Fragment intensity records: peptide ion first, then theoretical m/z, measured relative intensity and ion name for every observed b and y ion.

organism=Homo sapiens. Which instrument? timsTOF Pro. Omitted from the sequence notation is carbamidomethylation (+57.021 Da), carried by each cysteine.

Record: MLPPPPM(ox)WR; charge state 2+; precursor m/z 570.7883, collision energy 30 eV
342.185	66	b3
361.198	47	y2
439.237	46	b4
508.234	42	y3
605.286	43	y4
702.339	100	y5
780.378	71	b7
799.392	79	y6
896.445	8	y7

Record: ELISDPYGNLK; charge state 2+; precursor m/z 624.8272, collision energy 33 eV
243.134	46	b2
260.197	52	y2
356.218	28	b3
374.240	35	y3
431.261	55	y4
443.250	28	b4
558.277	35	b5
594.325	36	y5
691.377	69	y6
806.404	100	y7
875.415	26	b8
893.436	83	y8
1006.520	36	y9

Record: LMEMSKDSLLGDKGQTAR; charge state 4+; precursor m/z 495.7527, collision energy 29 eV
245.132	35	b2
246.156	39	y2
330.693	45	y6 2+
374.174	26	b3
416.717	51	y8 2+
418.188	39	b7 2+
473.259	42	y9 2+
475.262	14	y4
532.284	100	y5
573.317	46	y11 2+
592.247	11	b5
630.831	46	y12 2+
660.379	67	y6
694.878	38	y13 2+
738.394	72	y14 2+
775.406	25	y7
803.914	30	y15 2+
817.400	20	b15 2+
832.427	47	y8
868.436	38	y16 2+
945.511	26	y9

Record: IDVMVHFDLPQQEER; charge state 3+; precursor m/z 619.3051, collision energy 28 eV
304.162	34	y2
393.691	53	y6 2+
433.204	33	y3
459.227	15	b4
561.263	26	y4
581.280	30	y9 2+
584.297	37	b10 2+
649.810	68	y10 2+
689.321	40	y5
695.354	33	b6
699.344	39	y11 2+
712.356	24	b12 2+
764.864	27	y12 2+
786.374	27	y6
814.398	100	y13 2+
841.398	25	b14 2+
842.423	16	b7
871.912	40	y14 2+
957.450	33	b8
1014.485	18	y8
1070.534	20	b9
1161.553	14	y9